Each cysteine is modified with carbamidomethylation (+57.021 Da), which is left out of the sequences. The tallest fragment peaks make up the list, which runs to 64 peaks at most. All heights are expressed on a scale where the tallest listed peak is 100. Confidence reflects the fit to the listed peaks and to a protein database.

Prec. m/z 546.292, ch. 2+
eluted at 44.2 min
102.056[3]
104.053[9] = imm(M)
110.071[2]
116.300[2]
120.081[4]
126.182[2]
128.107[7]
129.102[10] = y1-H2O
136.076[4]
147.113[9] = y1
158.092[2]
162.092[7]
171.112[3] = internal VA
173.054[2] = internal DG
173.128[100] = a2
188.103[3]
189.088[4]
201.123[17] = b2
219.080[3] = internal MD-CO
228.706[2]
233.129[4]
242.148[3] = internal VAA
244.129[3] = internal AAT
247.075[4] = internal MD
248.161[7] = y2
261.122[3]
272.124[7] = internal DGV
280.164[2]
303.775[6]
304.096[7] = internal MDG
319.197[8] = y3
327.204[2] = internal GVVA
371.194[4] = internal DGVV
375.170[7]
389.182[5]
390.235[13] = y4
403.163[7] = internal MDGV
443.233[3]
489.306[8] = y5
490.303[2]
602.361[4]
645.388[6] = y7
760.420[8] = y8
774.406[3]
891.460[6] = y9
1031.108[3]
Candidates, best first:
#1 SIMDGVVAATK (confidence 0.99)
Mods: none
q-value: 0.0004
Protein: Phosphoglycerate kinase (Pgk, Q01604)
Position in protein: 352-362

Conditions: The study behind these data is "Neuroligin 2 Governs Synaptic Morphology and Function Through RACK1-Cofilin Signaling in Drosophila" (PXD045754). Species: Drosophila melanogaster. Sample conditions: extract: affinity pull-down. Proteolysis was carried out with trypsin. Fragmentation was carried out by HCD, with Q Exactive as the instrument.